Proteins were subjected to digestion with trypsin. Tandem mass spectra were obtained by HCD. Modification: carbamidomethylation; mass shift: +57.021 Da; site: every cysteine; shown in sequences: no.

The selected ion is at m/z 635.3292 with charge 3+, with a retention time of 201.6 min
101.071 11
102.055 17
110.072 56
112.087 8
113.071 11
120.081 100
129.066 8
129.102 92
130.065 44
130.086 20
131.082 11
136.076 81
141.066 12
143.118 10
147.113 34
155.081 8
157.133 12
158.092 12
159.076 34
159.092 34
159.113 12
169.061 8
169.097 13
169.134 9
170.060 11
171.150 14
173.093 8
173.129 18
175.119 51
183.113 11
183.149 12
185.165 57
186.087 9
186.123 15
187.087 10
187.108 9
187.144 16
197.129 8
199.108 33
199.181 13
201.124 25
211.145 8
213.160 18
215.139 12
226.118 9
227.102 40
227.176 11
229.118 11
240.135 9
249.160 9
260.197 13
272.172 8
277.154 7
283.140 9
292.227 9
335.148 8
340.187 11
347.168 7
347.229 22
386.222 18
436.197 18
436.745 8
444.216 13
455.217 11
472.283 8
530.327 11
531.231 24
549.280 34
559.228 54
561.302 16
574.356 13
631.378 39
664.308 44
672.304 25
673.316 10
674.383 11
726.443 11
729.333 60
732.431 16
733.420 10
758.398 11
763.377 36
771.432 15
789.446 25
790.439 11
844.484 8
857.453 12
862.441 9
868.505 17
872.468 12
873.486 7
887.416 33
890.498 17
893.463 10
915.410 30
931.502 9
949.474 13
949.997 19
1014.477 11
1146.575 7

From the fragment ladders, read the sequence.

The neutral mass is 1902.966 Da for the 3+ precursor at m/z 635.3292.

y series | from C-terminus | start H2O + H+ (19.018):
y1 147.113: +128.095 = K
y2 260.197: +113.084 = L/I
y3 347.229: +87.032 = S
y? 574.356: +227.127 = a gap that may be A + R, or L/I + N, or Q + V (this step gives no order)
y? 631.378: +57.022 = G
y? 732.431: +101.053 = T
y? 789.446: +57.015 = G
y? 890.498: +101.052 = T
From the last y ion up to MH+: 1013.48 = residues not identified by this step

b-ion series, N-terminus onward, starting at 1.007 (a proton):
b? 559.228: +558.221 = residues not identified by this step
b? 672.304: +113.076 = L/I
b? 729.333: +57.029 = G
b? 915.410: +186.077 = W
b? 1014.477: +99.067 = V

That gives {558.221}LGWVTGTG{227.127}SLK; these steps do not settle the rest. L is written for L/I.

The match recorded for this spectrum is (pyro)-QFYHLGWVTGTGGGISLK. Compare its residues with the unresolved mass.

The gap of 558.221 is (pyro)-QFYH, calculated 558.223.
The gap of 227.127 is GGI, calculated 227.127.
The peptide's calculated mass is 1902.963 Da.

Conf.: 99%
Peak labels: Imm-Q 101.071 | Imm-H 110.072 | Imm-F 120.081 | y1-H2O 129.102 | y1-NH3 130.086 | Imm-Y 136.076 | y1 147.113 | Imm-W 159.092 | y2 260.197 | y3 347.229 | y9-H2O^2 386.222 | y10-H2O^2 436.745 | a4 531.231 | b4 559.228 | y6 574.356 | y7 631.378 | b5 672.304 | b6 729.333 | y8 732.431 | y9-H2O 771.432 | y9 789.446 | y10-H2O 872.468 | a7 887.416 | y10 890.498 | b7 915.410 | b8 1014.477